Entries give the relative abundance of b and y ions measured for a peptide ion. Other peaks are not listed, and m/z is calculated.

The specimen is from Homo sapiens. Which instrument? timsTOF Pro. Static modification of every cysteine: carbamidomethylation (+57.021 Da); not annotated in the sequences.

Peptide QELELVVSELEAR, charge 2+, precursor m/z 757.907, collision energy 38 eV
371.193   54.0 <b3>
488.283   100.0 <y4>
500.235   46.0 <b4>
613.319   99.1 <b5>
704.357   49.6 <y6>
712.388   28.3 <b6>
803.426   86.7 <y7>
811.456   49.6 <b7>
902.494   66.4 <y8>
1015.578   69.0 <y9>
1144.621   72.6 <y10>
1257.705   23.0 <y11>

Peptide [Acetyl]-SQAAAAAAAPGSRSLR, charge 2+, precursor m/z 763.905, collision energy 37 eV
288.203   62.1 <y2>
613.294   74.2 <b7>
755.368   18.9 <b9>
772.442   100.0 <y7>
843.480   71.2 <y8>
914.517   91.7 <y9>
1152.576   58.3 <b13>

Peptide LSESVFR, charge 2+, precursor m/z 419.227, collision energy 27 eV
421.256   100.0 <y3>
508.288   66.3 <y4>
637.330   96.5 <y5>
663.335   93.0 <b6>
724.362   25.6 <y6>